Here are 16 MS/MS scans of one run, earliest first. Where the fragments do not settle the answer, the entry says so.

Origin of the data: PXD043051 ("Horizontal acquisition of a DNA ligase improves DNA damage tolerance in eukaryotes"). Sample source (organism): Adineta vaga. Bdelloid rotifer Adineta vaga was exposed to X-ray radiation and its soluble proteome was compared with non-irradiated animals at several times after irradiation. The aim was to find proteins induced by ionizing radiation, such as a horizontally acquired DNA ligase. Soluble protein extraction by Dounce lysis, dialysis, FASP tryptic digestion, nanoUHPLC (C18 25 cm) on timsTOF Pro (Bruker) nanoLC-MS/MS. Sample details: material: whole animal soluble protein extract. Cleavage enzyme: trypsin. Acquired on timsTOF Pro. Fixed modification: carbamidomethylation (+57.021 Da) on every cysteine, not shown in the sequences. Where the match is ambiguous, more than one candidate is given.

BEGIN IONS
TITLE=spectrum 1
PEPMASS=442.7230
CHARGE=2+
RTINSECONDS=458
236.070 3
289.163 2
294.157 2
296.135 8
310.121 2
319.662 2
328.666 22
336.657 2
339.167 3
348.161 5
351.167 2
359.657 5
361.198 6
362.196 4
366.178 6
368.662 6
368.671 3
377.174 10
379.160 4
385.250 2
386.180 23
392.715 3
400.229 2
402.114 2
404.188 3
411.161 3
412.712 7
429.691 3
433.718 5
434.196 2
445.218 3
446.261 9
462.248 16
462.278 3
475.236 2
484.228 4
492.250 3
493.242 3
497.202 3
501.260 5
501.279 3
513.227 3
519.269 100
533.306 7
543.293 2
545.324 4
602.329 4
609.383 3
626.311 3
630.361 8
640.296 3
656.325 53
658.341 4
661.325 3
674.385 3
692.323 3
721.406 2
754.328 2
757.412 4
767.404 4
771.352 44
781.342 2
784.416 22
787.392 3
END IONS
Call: IDHGTWR [highly likely]
Precursor mass error: +1.6 ppm
Matched intensity: 62%
Backbone bonds with an ion: 5 of 6
Ions assigned: 296.135 int(HGT) | 319.662 y5-H2O++ | 328.666 y5++ | 361.198 y2 | 366.178 b3 | 377.174 y6-H2O++ | 386.180 y6++ | 411.161 int(DHGT) | 433.718 prec-H2O++ | 445.218 y3-NH3 | 462.248 y3 | 501.260 y4-H2O | 519.269 y4 | 656.325 y5 | 754.328 y6-NH3 | 771.352 y6

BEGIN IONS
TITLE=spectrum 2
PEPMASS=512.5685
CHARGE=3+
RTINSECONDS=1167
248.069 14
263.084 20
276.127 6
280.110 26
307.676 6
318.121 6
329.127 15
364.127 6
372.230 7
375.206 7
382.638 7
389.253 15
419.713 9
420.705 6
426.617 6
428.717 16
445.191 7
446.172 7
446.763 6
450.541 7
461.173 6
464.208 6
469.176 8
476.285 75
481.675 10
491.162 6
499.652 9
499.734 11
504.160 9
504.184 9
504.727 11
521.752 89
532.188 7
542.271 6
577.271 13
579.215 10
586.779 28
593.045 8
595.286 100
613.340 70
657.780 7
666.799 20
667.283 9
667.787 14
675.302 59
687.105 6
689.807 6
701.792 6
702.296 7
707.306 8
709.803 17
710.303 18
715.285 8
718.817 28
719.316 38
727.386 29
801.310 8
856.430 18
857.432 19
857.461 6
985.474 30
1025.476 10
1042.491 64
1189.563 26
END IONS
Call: VSCFGEENHSTLR [almost certain]
Precursor mass error: +0.1 ppm
Matched intensity: 65%
Backbone bonds with an ion: 10 of 12
Ions assigned: 248.069 int(SC) | 329.127 b3-H2O | 372.230 y3-NH3 | 389.253 y3 | 419.713 y7-H2O++ | 428.717 y7++ | 476.285 y4 | 521.752 y9++ | 595.286 y10++ | 613.340 y5 | 675.302 y11++ | 710.303 y12-NH3++ | 718.817 y12++ | 719.316 y12++ iso1 | 727.386 y6 | 856.430 y7 | 857.432 y7 iso1 | 985.474 y8 | 1025.476 y9-NH3 | 1042.491 y9 | 1189.563 y10

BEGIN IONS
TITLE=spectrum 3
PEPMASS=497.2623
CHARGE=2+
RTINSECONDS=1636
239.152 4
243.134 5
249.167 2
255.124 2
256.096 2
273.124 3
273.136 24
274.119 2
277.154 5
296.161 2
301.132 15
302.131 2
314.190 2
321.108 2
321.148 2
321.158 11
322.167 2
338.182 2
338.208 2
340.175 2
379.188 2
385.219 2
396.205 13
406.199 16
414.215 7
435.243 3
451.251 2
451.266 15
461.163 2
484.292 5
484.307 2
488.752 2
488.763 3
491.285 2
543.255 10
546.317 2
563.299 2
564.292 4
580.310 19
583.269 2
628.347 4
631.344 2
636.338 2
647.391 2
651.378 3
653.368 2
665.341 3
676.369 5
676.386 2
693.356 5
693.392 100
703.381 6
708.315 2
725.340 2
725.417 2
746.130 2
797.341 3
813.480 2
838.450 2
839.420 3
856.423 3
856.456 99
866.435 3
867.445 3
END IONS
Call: HYLEIYR [almost certain]
Precursor mass error: +2.1 ppm
Matched intensity: 74%
Backbone bonds with an ion: 5 of 6
Ions assigned: 243.134 int(LE) | 273.136 a2 | 277.154 int(YL) | 301.132 b2 | 321.158 y2-NH3 | 338.182 y2 | 396.205 b3-H2O | 406.199 int(YLE) | 414.215 b3 | 451.266 y3 | 488.752 prec-NH3++ | 543.255 b4 | 580.310 y4 | 676.369 y5-NH3 | 693.392 y5 | 838.450 y6-H2O | 856.456 y6

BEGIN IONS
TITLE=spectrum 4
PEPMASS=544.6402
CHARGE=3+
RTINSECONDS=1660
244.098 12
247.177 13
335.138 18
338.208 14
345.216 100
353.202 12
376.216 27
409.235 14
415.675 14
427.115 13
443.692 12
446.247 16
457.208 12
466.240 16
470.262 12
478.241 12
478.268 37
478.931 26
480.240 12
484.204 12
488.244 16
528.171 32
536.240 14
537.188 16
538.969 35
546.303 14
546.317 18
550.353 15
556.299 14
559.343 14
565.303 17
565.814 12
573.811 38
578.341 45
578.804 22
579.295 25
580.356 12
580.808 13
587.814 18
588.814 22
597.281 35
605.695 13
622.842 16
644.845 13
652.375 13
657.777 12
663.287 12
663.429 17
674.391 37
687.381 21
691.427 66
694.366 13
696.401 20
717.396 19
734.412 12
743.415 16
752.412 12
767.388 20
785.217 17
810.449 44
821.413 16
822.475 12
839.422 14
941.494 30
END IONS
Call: KAHALGLMNTHIPTK [almost certain]
Precursor mass error: +0.6 ppm
Matched intensity: 44%
Backbone bonds with an ion: 10 of 14
Ions assigned: 345.216 y3 | 466.240 int(NTHI) | 478.268 y13+++ | 538.969 prec-NH3+++ | 556.299 y10++ | 578.341 b6 | 578.804 b11-H2O++ | 579.295 b11-NH3++ | 587.814 b11++ | 663.429 a7 | 674.391 b7-NH3 | 691.427 b7 | 696.401 y6 | 734.412 b14-H2O++ | 743.415 b14++ | 752.412 y14++ | 810.449 y7 | 822.475 b8 | 941.494 y8

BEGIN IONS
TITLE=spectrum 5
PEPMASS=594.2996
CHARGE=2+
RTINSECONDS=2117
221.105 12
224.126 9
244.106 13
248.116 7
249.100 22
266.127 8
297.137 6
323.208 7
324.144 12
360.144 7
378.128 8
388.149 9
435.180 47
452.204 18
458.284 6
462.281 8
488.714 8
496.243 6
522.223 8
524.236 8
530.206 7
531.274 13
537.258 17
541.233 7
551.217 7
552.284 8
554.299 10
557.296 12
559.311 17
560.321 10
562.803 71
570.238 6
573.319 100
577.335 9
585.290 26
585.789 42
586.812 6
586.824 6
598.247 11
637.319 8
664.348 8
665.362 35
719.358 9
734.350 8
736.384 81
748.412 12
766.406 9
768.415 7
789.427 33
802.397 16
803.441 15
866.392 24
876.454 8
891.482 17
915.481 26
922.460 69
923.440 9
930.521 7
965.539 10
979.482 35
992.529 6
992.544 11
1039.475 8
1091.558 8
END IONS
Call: QHWYPLMGR [more likely than not]
Ions assigned: 248.116 b2-H2O | 249.100 b2-NH3 | 266.127 b2 | 324.144 int(HW) | 435.180 b3-NH3 | 452.204 b3 | 573.319 y5 | 585.290 prec-H2O++ | 585.789 prec-NH3++ | 598.247 b4-NH3 | 719.358 y6-NH3 | 736.384 y6 | 922.460 y7

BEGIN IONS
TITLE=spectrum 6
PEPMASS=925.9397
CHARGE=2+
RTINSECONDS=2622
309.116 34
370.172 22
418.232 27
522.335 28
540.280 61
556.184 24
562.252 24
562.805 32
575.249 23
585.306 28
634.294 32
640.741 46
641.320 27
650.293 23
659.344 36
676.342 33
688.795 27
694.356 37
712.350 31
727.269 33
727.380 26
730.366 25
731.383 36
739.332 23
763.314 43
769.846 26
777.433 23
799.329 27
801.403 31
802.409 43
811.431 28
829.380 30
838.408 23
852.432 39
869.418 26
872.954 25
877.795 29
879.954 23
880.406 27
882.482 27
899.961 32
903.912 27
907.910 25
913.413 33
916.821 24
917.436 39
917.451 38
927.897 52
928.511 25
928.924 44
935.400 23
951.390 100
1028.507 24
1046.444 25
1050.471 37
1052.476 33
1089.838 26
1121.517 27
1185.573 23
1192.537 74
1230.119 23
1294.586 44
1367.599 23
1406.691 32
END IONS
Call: GSSGVGLTAAVTSDAETGDR [highly likely]
Precursor mass error: -0.3 ppm
Matched intensity: 31%
Backbone bonds with an ion: 6 of 19
Ions assigned: 370.172 b5-H2O | 540.280 b7-H2O | 641.320 b8-H2O | 659.344 b8 | 712.350 b9-H2O | 730.366 b9 | 763.314 y7 | 801.403 b10 | 882.482 b11-H2O | 917.436 prec-NH3++ | 951.390 y9 | 1050.471 y10 | 1121.517 y11 | 1185.573 b14-H2O | 1192.537 y12 | 1406.691 y14

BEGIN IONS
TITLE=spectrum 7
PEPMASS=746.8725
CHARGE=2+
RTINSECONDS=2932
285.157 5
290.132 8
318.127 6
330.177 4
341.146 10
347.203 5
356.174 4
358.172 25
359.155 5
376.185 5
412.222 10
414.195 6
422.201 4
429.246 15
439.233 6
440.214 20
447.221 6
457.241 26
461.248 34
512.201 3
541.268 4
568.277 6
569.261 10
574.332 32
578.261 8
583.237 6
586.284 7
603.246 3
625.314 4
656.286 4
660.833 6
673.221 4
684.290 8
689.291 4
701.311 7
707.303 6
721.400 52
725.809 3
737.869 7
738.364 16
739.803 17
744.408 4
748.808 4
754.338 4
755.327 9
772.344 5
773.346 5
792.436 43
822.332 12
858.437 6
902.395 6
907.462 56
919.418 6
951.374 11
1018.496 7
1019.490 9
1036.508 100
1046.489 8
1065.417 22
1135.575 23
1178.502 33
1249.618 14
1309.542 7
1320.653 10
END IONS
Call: TAANVEDAFINTAR [almost certain]
Precursor mass error: -0.9 ppm
Matched intensity: 72%
Backbone bonds with an ion: 10 of 13
Ions assigned: 285.157 int(ANV) | 330.177 y3-NH3 | 341.146 b4-NH3 | 347.203 y3 | 358.172 b4 | 429.246 a5 | 439.233 b5-H2O | 440.214 b5-NH3 | 447.221 int(DAFI) | 457.241 b5 | 461.248 y4 | 568.277 b6-H2O | 569.261 b6-NH3 | 574.332 y5 | 586.284 b6 | 625.314 y11++ | 660.833 y12++ | 684.290 b7-NH3 | 701.311 b7 | 721.400 y6 | 737.869 prec-H2O++ | 738.364 prec-NH3++ | 754.338 b8-H2O | 755.327 b8-NH3 | 772.344 b8 | 792.436 y7 | 902.395 b9-NH3 | 907.462 y8 | 919.418 b9 | 1018.496 y9-H2O | 1036.508 y9 | 1135.575 y10 | 1249.618 y11 | 1320.653 y12

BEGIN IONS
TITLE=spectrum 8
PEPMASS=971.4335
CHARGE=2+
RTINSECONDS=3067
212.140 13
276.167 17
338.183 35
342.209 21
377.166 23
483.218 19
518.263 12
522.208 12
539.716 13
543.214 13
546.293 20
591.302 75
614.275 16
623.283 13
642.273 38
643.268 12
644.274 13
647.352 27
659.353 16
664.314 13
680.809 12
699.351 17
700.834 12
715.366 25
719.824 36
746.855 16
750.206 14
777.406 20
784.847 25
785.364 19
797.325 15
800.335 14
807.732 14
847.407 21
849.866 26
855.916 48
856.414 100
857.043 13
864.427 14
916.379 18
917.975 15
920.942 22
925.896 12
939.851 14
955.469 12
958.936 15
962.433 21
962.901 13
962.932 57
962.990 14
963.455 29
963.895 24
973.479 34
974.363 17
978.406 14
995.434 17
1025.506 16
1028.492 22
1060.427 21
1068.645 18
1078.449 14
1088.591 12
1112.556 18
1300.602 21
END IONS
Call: LMEMHGESYSSVTVDEK [highly likely]
Precursor mass error: +1.5 ppm
Matched intensity: 25%
Backbone bonds with an ion: 5 of 16
Ions assigned: 539.716 b9++ | 591.302 y5 | 642.273 b5 | 777.406 y7 | 784.847 y14++ | 847.407 y8-NH3 | 864.427 y8 | 962.433 prec-H2O++ | 962.932 prec-NH3++ | 1060.427 b9-H2O | 1078.449 b9 | 1300.602 y12

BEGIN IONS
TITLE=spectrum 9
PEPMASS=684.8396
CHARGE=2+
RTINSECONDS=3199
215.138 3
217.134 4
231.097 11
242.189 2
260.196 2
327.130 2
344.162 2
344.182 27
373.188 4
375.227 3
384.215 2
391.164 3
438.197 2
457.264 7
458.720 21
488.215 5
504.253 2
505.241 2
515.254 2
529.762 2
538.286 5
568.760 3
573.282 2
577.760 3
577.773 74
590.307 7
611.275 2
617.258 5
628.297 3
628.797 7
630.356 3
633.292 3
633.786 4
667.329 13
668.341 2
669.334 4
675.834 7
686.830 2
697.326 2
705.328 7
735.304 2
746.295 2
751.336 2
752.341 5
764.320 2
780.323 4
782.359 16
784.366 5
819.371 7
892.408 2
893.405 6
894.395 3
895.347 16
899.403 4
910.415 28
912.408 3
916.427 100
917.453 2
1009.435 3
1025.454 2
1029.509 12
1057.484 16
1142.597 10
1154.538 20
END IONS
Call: LTPFQDEYDIK [almost certain]
Precursor mass error: +2.7 ppm
Matched intensity: 40%
Backbone bonds with an ion: 9 of 10
Ions assigned: 215.138 b2 | 260.196 y2 | 373.188 int(PFQ) | 375.227 y3 | 391.164 int(FQD) | 488.215 int(PFQD) | 538.286 y4 | 568.760 y9-H2O++ | 577.773 y9++ | 617.258 int(PFQDE) | 628.297 y10++ | 667.329 y5 | 675.834 prec-H2O++ | 780.323 int(PFQDEY) | 782.359 y6 | 892.408 y7-H2O | 910.415 y7 | 1057.484 y8 | 1154.538 y9

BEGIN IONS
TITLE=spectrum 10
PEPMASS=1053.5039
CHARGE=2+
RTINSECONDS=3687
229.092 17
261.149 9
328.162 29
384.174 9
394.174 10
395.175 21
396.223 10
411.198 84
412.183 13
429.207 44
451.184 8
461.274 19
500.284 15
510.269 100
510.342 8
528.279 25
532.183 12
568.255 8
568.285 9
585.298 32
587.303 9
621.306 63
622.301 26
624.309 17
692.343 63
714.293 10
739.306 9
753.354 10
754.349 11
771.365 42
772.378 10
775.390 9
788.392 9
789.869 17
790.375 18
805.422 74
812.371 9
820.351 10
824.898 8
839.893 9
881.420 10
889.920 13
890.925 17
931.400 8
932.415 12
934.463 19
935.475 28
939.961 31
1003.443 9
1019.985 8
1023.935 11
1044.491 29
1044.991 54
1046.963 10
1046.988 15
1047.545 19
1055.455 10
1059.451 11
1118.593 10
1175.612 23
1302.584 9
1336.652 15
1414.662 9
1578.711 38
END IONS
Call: NNVTVGGECGALELACSINK [almost certain]
Precursor mass error: +2.4 ppm
Matched intensity: 71%
Backbone bonds with an ion: 14 of 19
Ions assigned: 229.092 b2 | 328.162 b3 | 411.198 b4-H2O | 412.183 b4-NH3 | 429.207 b4 | 461.274 y4 | 500.284 a5 | 510.269 b5-H2O | 528.279 b5 | 585.298 b6 | 621.306 y5 | 624.309 b7-H2O | 692.343 y6 | 753.354 b8-H2O | 754.349 b8-NH3 | 771.365 b8 | 788.392 y7-NH3 | 789.869 y15++ | 790.375 y15++ iso1 | 805.422 y7 | 881.420 y17-NH3++ | 889.920 y17++ | 931.400 b9 | 934.463 y8 | 1044.491 prec-H2O++ | 1044.991 prec-NH3++ | 1047.545 y9 | 1059.451 b11 | 1118.593 y10 | 1175.612 y11 | 1414.662 b14 | 1578.711 y15

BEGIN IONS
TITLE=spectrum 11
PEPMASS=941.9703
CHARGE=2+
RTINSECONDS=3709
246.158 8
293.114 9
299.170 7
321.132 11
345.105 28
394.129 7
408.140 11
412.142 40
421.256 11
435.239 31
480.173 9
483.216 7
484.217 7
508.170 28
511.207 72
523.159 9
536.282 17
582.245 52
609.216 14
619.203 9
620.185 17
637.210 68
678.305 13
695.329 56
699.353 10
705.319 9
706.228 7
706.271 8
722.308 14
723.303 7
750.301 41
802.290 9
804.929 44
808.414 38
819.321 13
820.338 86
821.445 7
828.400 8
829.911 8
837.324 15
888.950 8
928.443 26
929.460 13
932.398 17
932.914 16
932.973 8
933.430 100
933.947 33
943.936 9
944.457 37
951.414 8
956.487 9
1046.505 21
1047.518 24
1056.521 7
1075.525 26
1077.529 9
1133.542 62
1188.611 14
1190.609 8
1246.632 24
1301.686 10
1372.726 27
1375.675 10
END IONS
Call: NCHVALLFTQYTPYR [almost certain]
Precursor mass error: +3.4 ppm
Matched intensity: 37%
Backbone bonds with an ion: 11 of 14
Ions assigned: 394.129 b3-H2O | 412.142 b3 | 421.256 int(HVAL) | 435.239 y3 | 483.216 a4 | 511.207 b4 | 536.282 y4 | 582.245 b5 | 678.305 b6-NH3 | 695.329 b6 | 699.353 y5 | 804.929 y13++ | 808.414 b7 | 928.443 y7 | 1056.521 b9 | 1075.525 y8 | 1188.611 y9 | 1301.686 y10 | 1372.726 y11

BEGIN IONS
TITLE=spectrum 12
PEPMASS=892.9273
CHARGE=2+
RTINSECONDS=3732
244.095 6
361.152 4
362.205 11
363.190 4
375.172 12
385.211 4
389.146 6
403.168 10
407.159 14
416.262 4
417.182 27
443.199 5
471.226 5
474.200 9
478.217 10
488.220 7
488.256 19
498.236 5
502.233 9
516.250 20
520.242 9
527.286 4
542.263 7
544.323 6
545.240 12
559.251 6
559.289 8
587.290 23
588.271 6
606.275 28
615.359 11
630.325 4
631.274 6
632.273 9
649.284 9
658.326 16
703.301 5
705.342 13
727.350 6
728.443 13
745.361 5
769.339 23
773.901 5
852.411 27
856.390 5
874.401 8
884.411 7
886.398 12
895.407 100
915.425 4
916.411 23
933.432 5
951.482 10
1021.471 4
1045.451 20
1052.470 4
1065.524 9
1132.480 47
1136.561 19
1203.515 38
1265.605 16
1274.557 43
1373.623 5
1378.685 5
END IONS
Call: ENYLEANVFVQDSEK [almost certain]
Precursor mass error: +7.6 ppm
Matched intensity: 29%
Backbone bonds with an ion: 11 of 14
Ions assigned: 244.095 b2 | 363.190 y3 | 389.146 b3-H2O | 407.159 b3 | 478.217 y4 | 502.233 b4-H2O | 520.242 b4 | 606.275 y5 | 631.274 b5-H2O | 649.284 b5 | 703.301 b6-NH3 | 705.342 y6 | 852.411 y7 | 884.411 prec-NH3++ | 915.425 b8-H2O | 916.411 b8-NH3 | 933.432 b8 | 951.482 y8 | 1065.524 y9 | 1136.561 y10 | 1265.605 y11 | 1378.685 y12

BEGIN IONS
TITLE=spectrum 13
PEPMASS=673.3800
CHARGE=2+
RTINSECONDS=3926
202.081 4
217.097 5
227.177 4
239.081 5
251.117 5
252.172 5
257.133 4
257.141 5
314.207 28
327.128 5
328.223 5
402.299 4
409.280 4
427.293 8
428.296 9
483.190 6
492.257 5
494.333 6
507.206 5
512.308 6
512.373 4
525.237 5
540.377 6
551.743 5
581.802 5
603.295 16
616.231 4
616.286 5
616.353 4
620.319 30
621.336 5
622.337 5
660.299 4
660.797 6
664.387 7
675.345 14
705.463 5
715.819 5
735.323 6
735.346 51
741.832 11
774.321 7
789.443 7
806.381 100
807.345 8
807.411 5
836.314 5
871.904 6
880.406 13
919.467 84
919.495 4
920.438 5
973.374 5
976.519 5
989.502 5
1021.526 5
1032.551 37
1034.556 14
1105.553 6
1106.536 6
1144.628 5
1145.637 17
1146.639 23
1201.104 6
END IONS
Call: TVLLLADQMVSR [almost certain]
Precursor mass error: +1.4 ppm
Matched intensity: 58%
Backbone bonds with an ion: 7 of 11
Ions assigned: 227.177 int(LL) | 314.207 b3 | 409.280 b4-H2O | 427.293 b4 | 492.257 y4 | 540.377 b5 | 603.295 y5-NH3 | 620.319 y5 | 735.346 y6 | 806.381 y7 | 919.467 y8 | 1032.551 y9 | 1145.637 y10 | 1146.639 y10 iso1

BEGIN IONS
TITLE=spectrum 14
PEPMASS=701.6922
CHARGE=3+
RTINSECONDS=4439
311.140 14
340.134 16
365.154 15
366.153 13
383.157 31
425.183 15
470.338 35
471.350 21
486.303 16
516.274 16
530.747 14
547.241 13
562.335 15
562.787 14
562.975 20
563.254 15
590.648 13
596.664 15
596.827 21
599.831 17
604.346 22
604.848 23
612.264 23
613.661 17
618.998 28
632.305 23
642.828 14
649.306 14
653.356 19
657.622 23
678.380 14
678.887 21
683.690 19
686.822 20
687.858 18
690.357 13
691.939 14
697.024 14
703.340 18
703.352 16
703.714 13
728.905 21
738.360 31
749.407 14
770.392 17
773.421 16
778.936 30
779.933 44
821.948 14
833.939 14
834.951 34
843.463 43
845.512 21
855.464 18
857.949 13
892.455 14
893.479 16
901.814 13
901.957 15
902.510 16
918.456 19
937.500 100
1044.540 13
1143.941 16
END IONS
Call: ETSTQTTFPHQLFDPLLK [highly likely]
Precursor mass error: -6.5 ppm
Matched intensity: 14%
Backbone bonds with an ion: 5 of 17
Ions assigned: 470.338 y4 | 547.241 b5 | 604.346 y10++ | 604.848 y10++ iso1 | 778.936 y13++ | 833.939 y14-H2O++ | 845.512 y7 | 893.479 y15++

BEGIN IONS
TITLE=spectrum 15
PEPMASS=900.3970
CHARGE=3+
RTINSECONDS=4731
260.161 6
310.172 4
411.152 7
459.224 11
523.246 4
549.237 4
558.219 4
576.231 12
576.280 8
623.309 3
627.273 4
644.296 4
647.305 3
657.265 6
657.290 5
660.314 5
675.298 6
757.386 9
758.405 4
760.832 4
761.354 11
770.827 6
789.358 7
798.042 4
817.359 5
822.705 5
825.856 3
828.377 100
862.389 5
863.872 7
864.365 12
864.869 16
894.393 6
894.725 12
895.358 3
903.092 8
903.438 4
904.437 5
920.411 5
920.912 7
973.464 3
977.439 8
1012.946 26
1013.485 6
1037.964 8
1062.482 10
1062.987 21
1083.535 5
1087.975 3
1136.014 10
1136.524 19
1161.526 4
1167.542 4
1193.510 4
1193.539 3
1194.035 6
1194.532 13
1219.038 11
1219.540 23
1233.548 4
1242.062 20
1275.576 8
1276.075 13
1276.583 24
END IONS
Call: DTPDFIANVWLDNDYCGQHQYK [highly likely]
Precursor mass error: -2.5 ppm
Matched intensity: 45%
Backbone bonds with an ion: 8 of 21
Ions assigned: 310.172 y2 | 411.152 b4-H2O | 558.219 b5-H2O | 576.231 b5 | 770.827 y12++ | 828.377 y20+++ | 863.872 y13++ | 894.393 prec-H2O+++ | 894.725 prec-NH3+++ | 920.411 y7 | 973.464 b9 | 1062.482 y17++ | 1062.987 y17++ iso1 | 1136.014 y18++ | 1136.524 y18++ iso1 | 1193.539 y19++ | 1194.035 y19++ iso1 | 1194.532 y19++ iso2 | 1233.548 y20-NH3++ | 1242.062 y20++

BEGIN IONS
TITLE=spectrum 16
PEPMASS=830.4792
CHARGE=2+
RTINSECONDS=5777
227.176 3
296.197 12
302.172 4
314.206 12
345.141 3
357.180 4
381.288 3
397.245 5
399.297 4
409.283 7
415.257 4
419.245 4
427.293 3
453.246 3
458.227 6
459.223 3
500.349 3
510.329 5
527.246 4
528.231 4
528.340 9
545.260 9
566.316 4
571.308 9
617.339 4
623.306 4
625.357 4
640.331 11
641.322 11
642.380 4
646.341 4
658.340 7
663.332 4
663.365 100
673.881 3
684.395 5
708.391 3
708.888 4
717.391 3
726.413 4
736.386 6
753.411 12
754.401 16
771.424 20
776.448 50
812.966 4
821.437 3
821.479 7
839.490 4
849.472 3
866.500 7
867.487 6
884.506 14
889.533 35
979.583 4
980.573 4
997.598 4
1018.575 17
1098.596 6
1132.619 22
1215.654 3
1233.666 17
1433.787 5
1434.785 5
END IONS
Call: LLSLTNEIIPFLMR [almost certain]
Precursor mass error: +0.5 ppm
Matched intensity: 81%
Backbone bonds with an ion: 10 of 13
Ions assigned: 227.176 b2 | 296.197 b3-H2O | 302.172 int(SLT) | 314.206 b3 | 345.141 int(TNE) | 357.180 int(NEI) | 399.297 a4 | 409.283 b4-H2O | 415.257 int(LSLT) | 419.245 y3 | 427.293 b4 | 458.227 int(LTNE) | 500.349 a5 | 510.329 b5-H2O | 528.340 b5 | 566.316 y4 | 617.339 y10++ | 625.357 b6-NH3 | 642.380 b6 | 646.341 y5-NH3 | 663.365 y5 | 673.881 y11++ | 708.391 y12-H2O++ | 708.888 y12-NH3++ | 717.391 y12++ | 753.411 b7-H2O | 754.401 b7-NH3 | 771.424 b7 | 776.448 y6 | 821.479 prec-H2O++ | 866.500 b8-H2O | 867.487 b8-NH3 | 884.506 b8 | 889.533 y7 | 979.583 b9-H2O | 980.573 b9-NH3 | 997.598 b9 | 1018.575 y8 | 1132.619 y9 | 1215.654 y10-H2O | 1233.666 y10 | 1433.787 y12 | 1434.785 y12 iso1